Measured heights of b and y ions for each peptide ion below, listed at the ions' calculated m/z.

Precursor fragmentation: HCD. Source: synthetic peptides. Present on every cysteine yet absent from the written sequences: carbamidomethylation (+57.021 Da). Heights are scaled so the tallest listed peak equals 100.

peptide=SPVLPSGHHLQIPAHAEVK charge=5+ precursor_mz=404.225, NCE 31
147.113 33 y1
185.092 38 b2
195.111 2 y5+++
246.181 47 y2
284.160 69 b3
292.164 22 y5++
327.682 7 y6++
375.224 9 y3
376.208 70 y7++
388.208 1 b8++
397.245 28 b4
414.903 4 y11+++
432.751 4 y8++
446.261 38 y4
456.738 3 b9++
460.590 4 y12+++
479.597 1 y13+++
494.297 3 b5
508.607 8 y14+++
513.280 3 b10++
540.958 10 y15+++
577.309 8 b11++
581.329 1 b6
583.320 38 y5
621.851 10 y11++
654.357 25 y6
690.381 3 y12++
718.891 1 y13++
751.410 100 y7
762.408 8 y14++
775.410 4 b8
810.934 5 y15++
864.494 8 y8
992.552 5 y9
1105.636 5 y10
1242.695 1 y11

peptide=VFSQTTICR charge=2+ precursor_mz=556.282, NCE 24
175.119 3 y1
247.144 46 b2
325.668 1 y5++
334.176 8 b3
335.150 9 y2
389.697 3 y6++
433.213 14 y7++
448.234 7 y3
462.235 3 b4
506.748 16 y8++
549.281 19 y4
563.282 3 b5
650.329 34 y5
664.330 1 b6
777.414 1 b7
778.388 14 y6
865.420 100 y7
1012.488 8 y8

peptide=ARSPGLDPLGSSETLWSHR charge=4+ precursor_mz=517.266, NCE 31
175.119 20 y1
291.672 5 b6++
293.148 10 y4++
312.178 10 y2
315.178 5 b3
339.170 3 y8+++
349.185 15 b7++
349.690 9 y5++
397.711 6 b8++
399.210 34 y3
400.214 12 y6++
454.253 3 b9++
457.233 40 y12+++
469.252 48 b5
508.251 18 y8++
552.278 3 y15+++
580.278 54 y10++
582.336 37 b6
585.289 58 y4
636.820 23 y11++
685.347 49 y12++
697.363 100 b7
698.373 51 y5
742.860 5 y13++
794.416 5 b8
799.421 19 y6
928.464 4 y7
1015.496 8 y8
1102.528 3 y9
1159.549 15 y10

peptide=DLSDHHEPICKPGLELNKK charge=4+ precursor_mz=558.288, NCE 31
147.113 21 y1
229.118 21 b2
251.671 2 y4++
275.208 6 y2
353.151 4 b6++
389.251 6 y3
417.672 17 b7++
449.771 28 y8++
466.199 4 b8++
466.271 30 y12+++
502.335 5 y4
513.819 5 y9++
554.971 5 y14+++
568.236 4 b5
593.834 21 y10++
600.658 22 y15+++
631.377 7 y5
639.000 8 y16+++
650.376 6 y11++
668.011 100 y17+++
698.903 52 y12++
705.295 6 b6
705.705 6 y18+++
763.424 4 y13++
801.483 6 y7
831.953 8 y14++
834.338 9 b7
864.904 4 b15++
898.536 44 y8

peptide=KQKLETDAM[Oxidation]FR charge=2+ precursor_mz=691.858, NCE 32
175.119 48 y1
257.161 47 b2
322.187 8 y2
385.256 27 b3
498.340 16 b4
540.260 54 y4
563.782 48 y9++
627.382 13 b5
627.811 26 y10++
655.287 19 y5
756.334 51 y6
843.457 23 b7
885.377 92 y7
998.461 100 y8
1126.556 80 y9
1254.615 13 y10

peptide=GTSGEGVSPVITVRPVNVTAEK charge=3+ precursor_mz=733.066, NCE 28
147.113 7 y1
159.076 9 b2
246.108 1 b3
276.155 3 y2
303.130 2 b4
347.193 2 y3
432.173 5 b5
448.240 3 y4
556.825 1 y10++
588.262 3 b7
607.349 4 y11++
663.891 4 y12++
761.951 45 y14++
805.467 100 y15++
855.001 20 y16++
857.473 3 y8
883.512 92 y17++
948.033 18 y18++
976.544 21 y19++
1020.060 16 y20++

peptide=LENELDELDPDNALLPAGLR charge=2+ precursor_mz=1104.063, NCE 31
175.119 8 y1
243.134 9 b2
345.224 4 y3
357.177 14 b3
416.262 5 y4
486.219 15 b4
513.314 100 y5
599.304 4 b5
626.398 25 y6
714.330 8 b6
739.482 8 y7
810.520 5 y8
843.373 9 b7
924.562 9 y9
1071.484 6 b9
1136.642 81 y11
1251.669 32 y12
1364.753 11 y13
1493.796 8 y14
1608.823 11 y15

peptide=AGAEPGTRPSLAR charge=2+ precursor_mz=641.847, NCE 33
129.066 4 b2
175.119 25 y1
200.103 14 b3
246.156 1 y2
329.146 7 b4
350.217 1 y6++
359.240 1 y3
400.741 1 y7++
477.778 100 y9++
483.220 1 b6
519.272 1 b11++
542.299 3 y10++
543.325 14 y5
577.817 2 y11++
584.267 1 b7
606.328 2 y12++
740.369 6 b8
954.548 3 y9
1037.537 2 b11
1108.575 11 b12